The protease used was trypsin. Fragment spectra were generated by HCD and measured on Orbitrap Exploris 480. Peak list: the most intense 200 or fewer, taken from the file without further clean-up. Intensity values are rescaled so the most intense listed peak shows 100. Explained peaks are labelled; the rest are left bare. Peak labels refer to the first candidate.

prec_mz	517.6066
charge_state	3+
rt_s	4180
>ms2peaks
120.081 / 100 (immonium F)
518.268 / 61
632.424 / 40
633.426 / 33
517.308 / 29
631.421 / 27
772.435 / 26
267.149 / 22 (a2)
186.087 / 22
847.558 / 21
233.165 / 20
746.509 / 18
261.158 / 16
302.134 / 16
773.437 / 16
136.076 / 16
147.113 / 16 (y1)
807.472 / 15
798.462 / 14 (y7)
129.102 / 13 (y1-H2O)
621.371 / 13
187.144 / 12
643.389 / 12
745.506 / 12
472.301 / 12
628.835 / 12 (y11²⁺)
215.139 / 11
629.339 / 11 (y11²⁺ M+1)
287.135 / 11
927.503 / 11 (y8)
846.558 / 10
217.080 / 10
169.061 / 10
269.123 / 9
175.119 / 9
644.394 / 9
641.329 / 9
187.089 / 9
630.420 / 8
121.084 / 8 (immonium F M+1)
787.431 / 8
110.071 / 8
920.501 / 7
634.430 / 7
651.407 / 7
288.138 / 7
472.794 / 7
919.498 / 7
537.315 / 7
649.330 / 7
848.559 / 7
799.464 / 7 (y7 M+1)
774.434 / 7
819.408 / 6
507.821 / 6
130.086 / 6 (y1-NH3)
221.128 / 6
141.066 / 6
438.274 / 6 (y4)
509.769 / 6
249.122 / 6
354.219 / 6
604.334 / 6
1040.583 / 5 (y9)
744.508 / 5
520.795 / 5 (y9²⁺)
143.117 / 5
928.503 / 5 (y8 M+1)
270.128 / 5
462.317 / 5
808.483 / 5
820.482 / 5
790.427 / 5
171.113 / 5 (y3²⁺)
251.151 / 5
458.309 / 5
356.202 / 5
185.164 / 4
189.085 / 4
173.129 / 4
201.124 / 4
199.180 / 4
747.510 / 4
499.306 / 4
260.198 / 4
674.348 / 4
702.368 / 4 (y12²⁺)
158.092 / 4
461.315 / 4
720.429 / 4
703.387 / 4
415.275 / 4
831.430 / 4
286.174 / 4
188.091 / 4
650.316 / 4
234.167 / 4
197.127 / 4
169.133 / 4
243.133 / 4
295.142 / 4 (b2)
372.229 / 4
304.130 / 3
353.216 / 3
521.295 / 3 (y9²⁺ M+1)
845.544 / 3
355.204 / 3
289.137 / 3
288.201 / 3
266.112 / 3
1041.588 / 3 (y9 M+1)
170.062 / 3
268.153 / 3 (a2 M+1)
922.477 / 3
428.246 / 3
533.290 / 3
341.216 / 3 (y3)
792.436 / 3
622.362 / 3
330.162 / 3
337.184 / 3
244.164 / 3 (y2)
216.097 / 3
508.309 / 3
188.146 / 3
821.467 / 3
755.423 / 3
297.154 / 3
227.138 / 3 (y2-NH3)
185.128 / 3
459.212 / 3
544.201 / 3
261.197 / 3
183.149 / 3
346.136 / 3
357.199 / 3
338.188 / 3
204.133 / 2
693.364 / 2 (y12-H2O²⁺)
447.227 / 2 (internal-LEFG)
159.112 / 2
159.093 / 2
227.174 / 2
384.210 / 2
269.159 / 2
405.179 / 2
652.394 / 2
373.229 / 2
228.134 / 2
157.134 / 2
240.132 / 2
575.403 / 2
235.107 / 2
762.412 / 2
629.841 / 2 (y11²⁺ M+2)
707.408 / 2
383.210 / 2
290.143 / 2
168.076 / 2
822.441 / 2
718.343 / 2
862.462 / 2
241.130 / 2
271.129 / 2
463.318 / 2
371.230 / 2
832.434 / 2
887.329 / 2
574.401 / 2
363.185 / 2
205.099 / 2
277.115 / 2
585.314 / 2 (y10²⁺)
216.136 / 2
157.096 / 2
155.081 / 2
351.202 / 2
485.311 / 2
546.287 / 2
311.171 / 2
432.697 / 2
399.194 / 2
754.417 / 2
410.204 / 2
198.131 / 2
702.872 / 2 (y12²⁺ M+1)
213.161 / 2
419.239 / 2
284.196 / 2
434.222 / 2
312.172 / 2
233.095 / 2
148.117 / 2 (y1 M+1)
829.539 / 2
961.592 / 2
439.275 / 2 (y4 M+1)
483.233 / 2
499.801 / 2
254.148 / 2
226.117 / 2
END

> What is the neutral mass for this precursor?
Mass (neutral) 1549.798 Da, computed as (m/z − 1.00728) × 3.

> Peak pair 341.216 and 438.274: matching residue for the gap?
Peak-to-peak difference 97.058; matches proline (P), residue mass 97.053.

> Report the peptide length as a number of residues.
13 amino acid residues.

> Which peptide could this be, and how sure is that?
FFSELEFGRPPPK
ID confidence: almost certain, 99%

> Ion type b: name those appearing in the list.
b2.

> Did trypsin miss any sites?
Zero.

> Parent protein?
Sorbin and SH3 domain containing 1 (Sorbs1, A0ABK0LDC1), residues 399 to 411; it is shared, with other genes numbering 1.

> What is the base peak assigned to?
The peak at m/z 120.081 comes from immonium F, that is, the immonium ion of phenylalanine.